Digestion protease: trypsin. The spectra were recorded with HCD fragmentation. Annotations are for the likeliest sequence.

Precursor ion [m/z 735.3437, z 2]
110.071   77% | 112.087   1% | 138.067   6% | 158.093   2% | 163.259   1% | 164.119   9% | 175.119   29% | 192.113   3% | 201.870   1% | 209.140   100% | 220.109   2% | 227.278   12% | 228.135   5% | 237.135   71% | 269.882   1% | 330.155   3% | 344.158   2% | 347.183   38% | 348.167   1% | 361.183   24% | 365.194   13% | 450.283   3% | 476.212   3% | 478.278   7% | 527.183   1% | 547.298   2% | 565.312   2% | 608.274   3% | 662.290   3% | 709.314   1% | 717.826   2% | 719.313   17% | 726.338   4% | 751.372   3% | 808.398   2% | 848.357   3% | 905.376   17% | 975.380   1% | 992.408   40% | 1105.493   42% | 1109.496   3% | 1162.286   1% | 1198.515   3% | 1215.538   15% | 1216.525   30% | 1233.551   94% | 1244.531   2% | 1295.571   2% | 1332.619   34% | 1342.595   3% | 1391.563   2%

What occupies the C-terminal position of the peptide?
R, that is, arginine.

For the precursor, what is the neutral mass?
1468.673 Da, where the mass equals 2 times (m/z − 1.00728).

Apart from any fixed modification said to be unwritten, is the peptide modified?
Negative.

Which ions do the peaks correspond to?
175.119 [y1 +R], 361.183 [y3 +AD], 476.212 [y4 +D], 662.290 [y5 +W], 719.313 [y6 +G], 848.357 [y7 +E], 905.376 [y8 +G], 992.408 [y9 +S], 1105.493 [y10 +L], 1233.551 [y11 +Q], 1332.619 [y12 +V], 237.135 [b2 +HV], 365.194 [b3 +Q], 478.278 [b4 +L], 565.312 [b5 +S], 751.372 [b7 +GE], 808.398 [b8 +G], 1109.496 [b10 +WD], 1295.571 [b12 +AD], 158.093 [y1-17], 344.158 [y3-17], 975.380 [y9-17], 1215.538 [y11-18], 1216.525 [y11-17], 608.274 [y11-18^2], 347.183 [b3-18], 348.167 [b3-17], 547.298 [b5-18], 209.140 [a2], 450.283 [a4], 726.338 [prec-18^2], 228.135 [int(VQ)], 110.071 [immonium H], 112.087 [immonium R-17]

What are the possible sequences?
HVQLSGEGWDADR [99%]

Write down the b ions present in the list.
b2, b3, b4, b5, b7, b8, b10 and b12.

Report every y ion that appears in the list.
y1, y3, y4, y5, y6, y7, y8, y9, y10, y11 and y12.